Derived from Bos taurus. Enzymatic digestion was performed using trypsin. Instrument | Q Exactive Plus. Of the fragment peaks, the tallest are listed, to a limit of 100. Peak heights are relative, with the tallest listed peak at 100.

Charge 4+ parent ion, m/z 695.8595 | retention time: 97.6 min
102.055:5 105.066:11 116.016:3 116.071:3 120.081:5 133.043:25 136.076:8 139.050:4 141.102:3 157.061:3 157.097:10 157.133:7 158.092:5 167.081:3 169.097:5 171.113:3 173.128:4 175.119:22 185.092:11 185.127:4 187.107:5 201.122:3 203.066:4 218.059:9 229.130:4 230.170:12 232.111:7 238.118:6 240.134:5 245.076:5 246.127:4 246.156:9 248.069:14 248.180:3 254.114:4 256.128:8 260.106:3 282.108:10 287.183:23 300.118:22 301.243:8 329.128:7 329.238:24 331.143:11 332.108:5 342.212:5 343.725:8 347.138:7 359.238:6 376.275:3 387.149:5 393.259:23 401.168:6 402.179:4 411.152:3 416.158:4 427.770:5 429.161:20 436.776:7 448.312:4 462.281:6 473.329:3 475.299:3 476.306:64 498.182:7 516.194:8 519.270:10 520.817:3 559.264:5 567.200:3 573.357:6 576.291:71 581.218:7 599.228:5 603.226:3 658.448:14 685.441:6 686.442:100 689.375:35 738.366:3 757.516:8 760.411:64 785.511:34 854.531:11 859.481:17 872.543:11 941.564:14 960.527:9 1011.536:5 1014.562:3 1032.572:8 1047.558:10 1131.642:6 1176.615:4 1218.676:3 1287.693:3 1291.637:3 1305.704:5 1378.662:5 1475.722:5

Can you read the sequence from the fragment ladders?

The precursor at m/z 695.8595 with charge 4+ has a neutral mass of 2779.409 Da.

y-ion ladder, read starting at the C-terminus, from H2O plus a proton (19.018):
y1 175.119: +156.101 = R
y2 246.156: +71.037 = A
y3 359.238: +113.082 = L/I
y4 519.270: +160.032 = C(+57.02)
y5 576.291: +57.021 = G
y6 689.375: +113.084 = L/I
y7 760.411: +71.036 = A
y8 859.481: +99.070 = V
y9 960.527: +101.046 = T
y10 1047.558: +87.031 = S
y12 1291.637: +244.079 = a gap that could be D + E, or M(+15.99) + P
y13 1378.662: +87.025 = S
y14 1475.722: +97.060 = P
Beyond the last y ion, up to the whole peptide (MH+): 1304.69 = a gap, not read here

From the N-terminus, the b series, with one proton (1.007) as its origin:
b1 329.238: +328.231 = V with the terminal +229.16
b2 476.306: +147.068 = F
b3 573.357: +97.051 = P
b4 686.442: +113.085 = L/I
b5 785.511: +99.069 = V
b6 872.543: +87.032 = S
b7 1032.572: +160.029 = C(+57.02)
b8 1131.642: +99.070 = V
b9 1218.676: +87.034 = S
b10 1305.704: +87.028 = S

These steps get as far as [TMT6plex]-VFPLVSC[Carbamidomethyl]VSSPS{244.079}STVALGC[Carbamidomethyl]LAR, leaving the gaps open. L = Leu or Ile.

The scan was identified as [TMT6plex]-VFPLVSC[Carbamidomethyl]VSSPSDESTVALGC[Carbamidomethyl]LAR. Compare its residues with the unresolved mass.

244.079 Da is DE, whose residues add up to 244.070.
Whole peptide: calculated 2779.409 Da, measured 2779.409.

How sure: secure, 99%
Ions assigned: Imm-E (102.06); Imm-F (120.08); Imm-C(cam) (133.04); int(SP-CO) (157.10); int(AL-CO) (157.13); y1-NH3 (158.09); int(SP-H2O) (167.08); int(VS-H2O) (169.10); int(VA) (171.11); int(TV-CO) (173.13); y1 (175.12); int(SP) (185.09); int(AL) (185.13); int(VS) (187.11); int(TV) (201.12); int(SD) (203.07); int(GC[Carbamidomethyl]) (218.06); y2-NH3 (229.13); intact tag (230.17); int(C[Carbamidomethyl]V-CO) (232.11); int(DE) (245.08); y2 (246.16); int(SC[Carbamidomethyl]) (248.07); int(C[Carbamidomethyl]V) (260.11); int(PSD-H2O) (282.11); int(PSD) (300.12); a1 (301.24); int(VSC[Carbamidomethyl]-H2O) (329.13); b1 (329.24); int(LGC[Carbamidomethyl]) (331.14); int(SDE) (332.11); y3-NH3 (342.21); int(VSC[Carbamidomethyl]) (347.14); y3 (359.24); int(SPSD) (387.15); int(ALGC[Carbamidomethyl]) (402.18); int(PSDE) (429.16); a2 (448.31); b2 (476.31); int(PSDES) (516.19); y4 (519.27); y5-NH3 (559.26); b3 (573.36); y5 (576.29); a4 (658.45); b4 (686.44); y6 (689.38); y14^2+ (738.37); a5 (757.52); y7 (760.41); b5 (785.51); b6-H2O (854.53); y8 (859.48); b6 (872.54); y9 (960.53); b7-H2O (1014.56); b7 (1032.57); y10 (1047.56); b8 (1131.64); b9 (1218.68); b10-H2O (1287.69); y12 (1291.64); b10 (1305.70); y13 (1378.66); y14 (1475.72)